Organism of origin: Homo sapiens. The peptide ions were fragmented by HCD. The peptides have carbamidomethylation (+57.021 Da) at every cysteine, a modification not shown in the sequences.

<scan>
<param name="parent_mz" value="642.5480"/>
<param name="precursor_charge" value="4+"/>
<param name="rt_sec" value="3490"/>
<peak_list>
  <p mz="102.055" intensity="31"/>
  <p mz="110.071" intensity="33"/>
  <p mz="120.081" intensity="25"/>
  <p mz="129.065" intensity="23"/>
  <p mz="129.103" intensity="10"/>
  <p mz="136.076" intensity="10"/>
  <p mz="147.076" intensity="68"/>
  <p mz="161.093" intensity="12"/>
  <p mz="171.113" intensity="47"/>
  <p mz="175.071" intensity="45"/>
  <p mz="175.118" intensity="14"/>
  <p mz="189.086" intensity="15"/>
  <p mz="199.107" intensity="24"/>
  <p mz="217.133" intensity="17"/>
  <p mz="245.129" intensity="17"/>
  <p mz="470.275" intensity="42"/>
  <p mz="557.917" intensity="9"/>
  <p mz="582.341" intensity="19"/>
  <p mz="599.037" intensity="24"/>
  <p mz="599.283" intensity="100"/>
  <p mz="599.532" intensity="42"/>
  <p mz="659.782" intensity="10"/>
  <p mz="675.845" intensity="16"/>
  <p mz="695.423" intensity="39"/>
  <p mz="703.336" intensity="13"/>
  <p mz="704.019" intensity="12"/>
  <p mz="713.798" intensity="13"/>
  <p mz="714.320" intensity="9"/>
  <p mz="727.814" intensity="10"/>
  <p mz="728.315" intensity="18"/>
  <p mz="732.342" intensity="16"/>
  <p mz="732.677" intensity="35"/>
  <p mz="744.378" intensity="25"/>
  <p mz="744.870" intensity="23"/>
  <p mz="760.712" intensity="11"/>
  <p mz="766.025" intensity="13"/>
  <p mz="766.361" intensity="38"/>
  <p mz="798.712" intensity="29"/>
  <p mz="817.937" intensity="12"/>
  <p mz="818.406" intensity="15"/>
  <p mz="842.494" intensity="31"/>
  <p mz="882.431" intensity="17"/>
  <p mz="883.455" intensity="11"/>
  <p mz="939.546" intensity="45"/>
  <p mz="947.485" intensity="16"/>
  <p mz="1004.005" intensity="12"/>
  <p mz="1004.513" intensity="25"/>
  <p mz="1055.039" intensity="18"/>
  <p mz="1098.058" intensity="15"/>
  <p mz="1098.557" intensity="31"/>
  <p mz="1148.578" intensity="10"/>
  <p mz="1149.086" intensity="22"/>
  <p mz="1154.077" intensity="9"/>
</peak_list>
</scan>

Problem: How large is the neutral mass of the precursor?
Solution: Neutral mass = 4 × (m/z − 1.00728) = 2566.163 Da.

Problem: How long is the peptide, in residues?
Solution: It has 21 residues.

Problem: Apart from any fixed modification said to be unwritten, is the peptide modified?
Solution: No.

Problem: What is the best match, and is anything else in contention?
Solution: SSPTSTNEEFHCNHPFLFFIR
Conf.: confident, 99%

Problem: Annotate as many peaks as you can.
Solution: immonium E = 102.055, immonium H = 110.071, immonium F = 120.081, a2 = 147.076, b2 = 175.071, y1 = 175.118, y7++ = 470.275, y4 = 582.341, y19++++ = 599.037, y10++ = 675.845, y5 = 695.423, y16+++ = 703.336, y17+++ = 732.342, y17+++ 13C = 732.677, y11++ = 744.378, y18+++ = 766.025, y6 = 842.494, y13++ = 882.431, y7 = 939.546